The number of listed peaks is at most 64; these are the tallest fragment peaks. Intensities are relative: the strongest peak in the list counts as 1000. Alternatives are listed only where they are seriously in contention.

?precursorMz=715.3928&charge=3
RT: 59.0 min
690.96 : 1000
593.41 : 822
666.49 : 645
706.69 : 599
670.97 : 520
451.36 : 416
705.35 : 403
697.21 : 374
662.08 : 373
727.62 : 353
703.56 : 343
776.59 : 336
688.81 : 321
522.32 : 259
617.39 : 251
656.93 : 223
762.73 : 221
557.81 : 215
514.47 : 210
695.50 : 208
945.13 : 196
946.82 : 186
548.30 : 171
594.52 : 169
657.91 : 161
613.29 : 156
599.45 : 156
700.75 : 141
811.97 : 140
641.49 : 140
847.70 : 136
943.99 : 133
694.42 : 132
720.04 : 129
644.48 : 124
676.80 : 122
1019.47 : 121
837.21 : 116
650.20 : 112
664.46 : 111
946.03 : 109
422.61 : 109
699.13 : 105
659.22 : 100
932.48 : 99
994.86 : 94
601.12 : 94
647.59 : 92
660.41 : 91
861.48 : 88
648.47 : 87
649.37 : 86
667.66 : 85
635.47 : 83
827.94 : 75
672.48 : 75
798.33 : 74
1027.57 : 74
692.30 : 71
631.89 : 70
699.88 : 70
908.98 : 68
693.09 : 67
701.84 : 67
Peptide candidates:
- (tmtpro)-SSSS(ph)LLASPSHIAAK(tmtpro) (unlikely, 35%)
- (tmtpro)-SSS(ph)SLLASPSHIAAK(tmtpro) (unlikely, 25%)
- (tmtpro)-SS(ph)SSLLASPSHIAAK(tmtpro) (unlikely, 25%)
- (tmtpro)-S(ph)SSSLLASPSHIAAK(tmtpro) (unlikely, 10%)
From protein: Extended synaptotagmin-2 (Esyt2, Q3TZZ7)
Protein's organism: Mus musculus
Ions assigned for the leading candidate: y1+ = 451.36; y2+ = 522.32; y3+ = 593.41; y7+ = 1027.57; y7++ = 514.47; y8++ = 557.81; y10++ = 650.20; b11++ = 720.04; b12++ = 776.59; b13++ = 811.97; b14++ = 847.70; y14-H3PO4++ = 827.94; b3-H2O+ = 548.30; b6-H3PO4+ = 861.48; b11-H3PO4++ = 670.97; b12-H3PO4++ = 727.62; b14-H3PO4++ = 798.33; y11++ or y4+ = 706.69; y3+ isotope = 594.52

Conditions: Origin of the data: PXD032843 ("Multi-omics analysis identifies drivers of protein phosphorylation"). Species of origin: Mus musculus. Sample conditions: strain: Collaborative Cross strains (mixed in multiplex); material: kidney; treatment: fasted 6 hours; extract: Fe-NTA phosphopeptide enrichment; multiplexed samples: male and female mice of 58 Collaborative Cross strains plus pooled reference. Digestion protease: trypsin. MS/MS fragmentation: CID. Fragment masses are of low resolution, good to about 0.5 m/z.